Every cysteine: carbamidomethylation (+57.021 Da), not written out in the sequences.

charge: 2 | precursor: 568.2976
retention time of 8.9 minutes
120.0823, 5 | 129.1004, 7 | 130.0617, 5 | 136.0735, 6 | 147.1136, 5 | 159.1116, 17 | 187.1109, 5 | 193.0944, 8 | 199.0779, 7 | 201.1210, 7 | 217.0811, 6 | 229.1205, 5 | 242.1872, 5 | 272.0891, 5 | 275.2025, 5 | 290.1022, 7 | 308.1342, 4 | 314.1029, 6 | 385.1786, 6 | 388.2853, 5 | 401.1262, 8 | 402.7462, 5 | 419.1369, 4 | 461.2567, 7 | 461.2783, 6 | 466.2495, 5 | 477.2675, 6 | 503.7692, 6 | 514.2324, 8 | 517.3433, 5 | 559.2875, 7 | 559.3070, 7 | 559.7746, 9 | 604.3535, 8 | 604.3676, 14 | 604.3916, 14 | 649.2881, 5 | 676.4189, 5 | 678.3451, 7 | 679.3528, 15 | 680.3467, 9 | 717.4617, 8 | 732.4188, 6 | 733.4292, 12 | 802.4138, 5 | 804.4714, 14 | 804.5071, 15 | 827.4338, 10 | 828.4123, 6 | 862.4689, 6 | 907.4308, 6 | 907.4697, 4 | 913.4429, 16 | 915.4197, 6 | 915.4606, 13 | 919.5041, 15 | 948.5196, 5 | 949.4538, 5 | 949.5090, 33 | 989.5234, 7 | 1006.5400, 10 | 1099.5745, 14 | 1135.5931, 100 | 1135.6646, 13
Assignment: [+42.0106]-SSDSLSELKK, probability 99%
Elemental formula: C47H82N12O20
Explained intensity: 24%
Bond coverage: 9 of 9
From protein: EF-hand domain-containing protein (A0A0K0EMQ9)
Organism: Strongyloides stercoralis
Ion assignments: 129.1004 y1-H2O, 147.1136 y1, 217.0811 b2, 275.2025 y2, 314.1029 b3-H2O, 388.2853 y3, 401.1262 b4-H2O, 402.7462 y7^2, 419.1369 b4, 503.7692 y9^2, 517.3433 y4, 559.2875 precursor-H2O^2, 559.7746 precursor-NH3^2, 604.3676 y5, 717.4617 y6, 804.4714 y7, 919.5041 y8, 989.5234 y9-NH3, 1006.5400 y9

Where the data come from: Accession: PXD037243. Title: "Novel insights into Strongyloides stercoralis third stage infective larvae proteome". The sample was prepared from Strongyloides stercoralis. Enzyme used for proteolysis: trypsin. Analysis was carried out on TripleTOF 5600.